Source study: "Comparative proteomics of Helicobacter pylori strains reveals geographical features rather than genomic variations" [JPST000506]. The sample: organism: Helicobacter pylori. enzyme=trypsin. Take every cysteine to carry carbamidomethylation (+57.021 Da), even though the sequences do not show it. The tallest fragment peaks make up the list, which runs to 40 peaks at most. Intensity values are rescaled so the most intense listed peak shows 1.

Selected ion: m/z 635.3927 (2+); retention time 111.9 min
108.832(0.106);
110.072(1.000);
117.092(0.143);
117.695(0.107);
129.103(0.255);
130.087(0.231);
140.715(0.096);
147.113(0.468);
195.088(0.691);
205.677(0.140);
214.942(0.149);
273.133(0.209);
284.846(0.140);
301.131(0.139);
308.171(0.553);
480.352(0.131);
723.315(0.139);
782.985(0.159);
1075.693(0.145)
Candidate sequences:
* GHLLNKPLLHK, 90%
PTMs: none; Error: -0.7 ppm; Matched intensity: 67%; Backbone bonds with an ion: 3 of 10; Measured neutral mass: 1268.771 Da; Stretches of unproven order: G1-H2, L4-H10
Identified fragments: 110.072 -> imm(H) | 195.088 -> b2 | 308.171 -> b3 | 147.113 -> y1 | 129.103 -> y1-H2O | 130.087 -> y1-NH3 | 1075.693 -> y9